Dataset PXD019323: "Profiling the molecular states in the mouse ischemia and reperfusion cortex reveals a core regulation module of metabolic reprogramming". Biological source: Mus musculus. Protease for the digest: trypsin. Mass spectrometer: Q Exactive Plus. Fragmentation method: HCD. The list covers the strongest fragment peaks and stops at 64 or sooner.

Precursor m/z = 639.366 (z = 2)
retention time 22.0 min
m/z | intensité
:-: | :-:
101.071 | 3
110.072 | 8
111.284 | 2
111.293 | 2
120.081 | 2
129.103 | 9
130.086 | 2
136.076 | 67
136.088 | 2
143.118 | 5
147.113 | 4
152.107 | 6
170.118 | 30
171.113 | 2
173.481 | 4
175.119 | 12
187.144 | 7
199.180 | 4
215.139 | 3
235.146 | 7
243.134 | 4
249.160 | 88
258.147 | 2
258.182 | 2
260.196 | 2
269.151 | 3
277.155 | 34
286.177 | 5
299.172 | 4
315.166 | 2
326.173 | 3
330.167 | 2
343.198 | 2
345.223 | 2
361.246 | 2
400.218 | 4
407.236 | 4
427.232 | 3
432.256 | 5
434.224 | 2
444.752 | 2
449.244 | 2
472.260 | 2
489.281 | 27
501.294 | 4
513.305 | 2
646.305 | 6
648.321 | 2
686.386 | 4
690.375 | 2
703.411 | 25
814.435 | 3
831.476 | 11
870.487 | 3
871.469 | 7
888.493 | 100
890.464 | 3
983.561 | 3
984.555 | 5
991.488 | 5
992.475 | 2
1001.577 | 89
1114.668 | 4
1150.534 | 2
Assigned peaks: 101.071: imm(Q), 136.076: imm(Y), 143.118: internal-IG-CO, 171.113: internal-IG, 175.119: y1, 249.160: a2, 258.147: internal-SGI, 277.155: b2, 299.172: internal-IGQ, 315.166: internal-GSGI, 343.198: y6-H2O++, 345.223: y3, 400.218: internal-GQK[hydroxyisobutyryl], 407.236: y7-H2O++, 432.256: y4, 444.752: y8++, 472.260: y5-NH3, 489.281: y5, 501.294: y9++, 513.305: internal-IGQK[hydroxyisobutyryl], 686.386: y6-NH3, 703.411: y6, 814.435: y7-NH3, 831.476: y7, 870.487: y8-H2O, 871.469: y8-NH3, 888.493: y8, 983.561: y9-H2O, 984.555: y9-NH3, 1001.577: y9, 1114.668: y10
Candidate sequences:
* YIIGQK[hydroxyisobutyryl]GSGIR, 90%
Mods: hydroxyisobutyrylation on K6
Elemental formula: C57H96N16O17
Share of listed intensity explained: 78%
Protein: Vigilin (Hdlbp, Q8VDJ3)
Residues: 986-996
Taxon: Mus musculus
Neutral mass: 1276.717 Da